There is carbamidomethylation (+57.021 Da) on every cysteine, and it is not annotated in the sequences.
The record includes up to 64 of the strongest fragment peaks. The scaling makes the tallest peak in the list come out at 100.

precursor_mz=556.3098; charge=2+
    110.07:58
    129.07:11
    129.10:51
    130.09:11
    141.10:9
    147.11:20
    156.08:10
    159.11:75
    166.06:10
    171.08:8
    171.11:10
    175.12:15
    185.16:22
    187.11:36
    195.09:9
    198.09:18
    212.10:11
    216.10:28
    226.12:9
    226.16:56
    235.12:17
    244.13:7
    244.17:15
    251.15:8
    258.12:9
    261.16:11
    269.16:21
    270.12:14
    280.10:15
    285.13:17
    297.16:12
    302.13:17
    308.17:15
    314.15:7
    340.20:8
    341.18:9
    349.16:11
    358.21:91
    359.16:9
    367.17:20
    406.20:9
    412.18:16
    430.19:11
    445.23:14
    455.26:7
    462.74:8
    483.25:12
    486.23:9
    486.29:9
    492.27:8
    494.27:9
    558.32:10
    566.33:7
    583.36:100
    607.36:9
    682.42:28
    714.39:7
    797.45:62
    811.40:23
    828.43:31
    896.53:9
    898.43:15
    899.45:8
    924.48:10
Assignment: AGSVDVPKPNK [99%]
PTMs: none
Chemical formula: C48H82N14O16
Calculated monoisotopic mass: 1110.6033 Da
Error: +1.5 ppm
Intensity explained: 42%
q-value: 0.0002
Source protein: 28S rRNA (cytosine-C(5))-methyltransferase (Nop2, Q922K7)
Location: 57-67
Observed mass: 1110.605 Da
Fragment ions:
| m/z | ion |
|---|---|
| 583.36 | y(5) |
| 358.21 | y(3) |
| 797.45 | y(7) |
| 129.10 | y(1)-H2O |
| 682.42 | y(6) |
| 216.10 | b(3) |
| 147.11 | y(1) |
| 198.09 | b(3)-H2O |
| 302.13 | int. SVD |
| 412.18 | b(5)-H2O |
| 297.16 | b(4)-H2O |
| 129.07 | b(2) |
| 430.19 | b(5) |
| 130.09 | y(1)-NH3 |
| 261.16 | y(2) |
| 359.16 | int. GSVD |
| 341.18 | y(3)-NH3 |
| 340.20 | y(3)-H2O |
| 566.33 | y(5)-NH3 |
| 244.13 | y(2)-NH3 |

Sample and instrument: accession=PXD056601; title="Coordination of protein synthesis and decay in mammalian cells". The sample is from Mus musculus. For digestion, trypsin was used. Instrument: Orbitrap Exploris 480, HCD.